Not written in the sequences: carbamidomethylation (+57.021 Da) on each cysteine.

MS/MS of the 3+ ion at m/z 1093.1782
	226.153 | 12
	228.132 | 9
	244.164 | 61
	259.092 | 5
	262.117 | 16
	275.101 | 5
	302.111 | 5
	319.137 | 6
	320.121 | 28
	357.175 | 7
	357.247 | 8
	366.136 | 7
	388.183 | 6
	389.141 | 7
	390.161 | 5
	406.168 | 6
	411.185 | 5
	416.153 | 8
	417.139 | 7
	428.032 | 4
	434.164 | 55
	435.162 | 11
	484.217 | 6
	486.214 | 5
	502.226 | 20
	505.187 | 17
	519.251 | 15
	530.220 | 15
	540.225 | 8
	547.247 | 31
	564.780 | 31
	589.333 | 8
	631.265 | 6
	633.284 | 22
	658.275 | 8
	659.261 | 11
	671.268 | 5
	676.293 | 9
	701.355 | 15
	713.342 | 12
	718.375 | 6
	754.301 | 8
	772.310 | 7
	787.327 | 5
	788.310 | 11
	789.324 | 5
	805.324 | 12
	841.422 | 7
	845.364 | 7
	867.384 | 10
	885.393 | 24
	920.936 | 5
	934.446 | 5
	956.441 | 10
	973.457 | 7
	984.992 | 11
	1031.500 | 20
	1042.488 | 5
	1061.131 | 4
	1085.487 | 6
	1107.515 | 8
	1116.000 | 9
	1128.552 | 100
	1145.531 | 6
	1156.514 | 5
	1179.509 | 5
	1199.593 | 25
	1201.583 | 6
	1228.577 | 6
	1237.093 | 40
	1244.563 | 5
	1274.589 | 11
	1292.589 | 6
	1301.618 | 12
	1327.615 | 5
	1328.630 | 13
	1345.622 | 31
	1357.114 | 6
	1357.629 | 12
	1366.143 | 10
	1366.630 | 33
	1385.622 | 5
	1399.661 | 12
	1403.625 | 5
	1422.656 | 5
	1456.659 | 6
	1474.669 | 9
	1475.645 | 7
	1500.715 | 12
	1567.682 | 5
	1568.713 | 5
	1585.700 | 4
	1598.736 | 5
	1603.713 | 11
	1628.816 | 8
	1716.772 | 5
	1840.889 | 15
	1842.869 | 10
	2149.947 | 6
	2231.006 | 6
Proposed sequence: DGFNIEEPYEDKPDKTAEAPPSEEMTLPK
Confidence: 99%
Mods: none
Elemental formula: C143H217N33O53S
Theoretical neutral mass: 3276.5020 Da
Error: +3.3 ppm
Matched intensity: 67%
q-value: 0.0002
Peak labels: 1128.552 = y10 | 244.164 = y2 | 434.164 = b4 | 1237.093 = y22²⁺ | 564.780 = y10²⁺ | 547.247 = b5 | 320.121 = b3 | 1199.593 = y11 | 633.284 = int PYEDK | 1031.500 = y9 | 505.187 = int PYED | 262.117 = int FN | 519.251 = a5 | 1840.889 = y17 | 701.355 = y6-NH3 | 530.220 = b5-NH3 | 1328.630 = y12 | 805.324 = b7 | 1500.715 = y14 | 1301.618 = y23²⁺ | 226.153 = y2-H2O | 1399.661 = y13 | 1357.629 = y24-NH3²⁺ | 659.261 = b6-NH3 | 984.992 = y18²⁺ | 788.310 = b7-NH3 | 1366.143 = y24²⁺ | 676.293 = b6 | 228.132 = int NI | 540.225 = int PPSEE | 416.153 = b4-H2O | 1628.816 = y15 | 357.247 = y3 | 589.333 = y5 | 658.275 = b6-H2O | 417.139 = b4-NH3 | 357.175 = int NIE | 1228.577 = y22-NH3²⁺ | 1292.589 = y23-H2O²⁺ | 406.168 = a4 | 1357.114 = y24-H2O²⁺ | 718.375 = y6 | 319.137 = int GFN | 2149.947 = b19 | 302.111 = b3-H2O | 259.092 = int EE | 787.327 = b7-H2O | 671.268 = int PPSEEM | 390.161 = int EPY | 1422.656 = y25²⁺ | 486.214 = int NIEE | 920.936 = y17²⁺ | 411.185 = int PPSE | 934.446 = y8

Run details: Species in the dataset: Macaca mulatta and Rattus norvegicus. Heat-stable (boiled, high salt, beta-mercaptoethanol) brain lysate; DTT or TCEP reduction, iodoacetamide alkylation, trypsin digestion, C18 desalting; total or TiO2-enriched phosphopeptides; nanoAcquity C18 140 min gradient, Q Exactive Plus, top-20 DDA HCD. The peptides result from digestion with trypsin.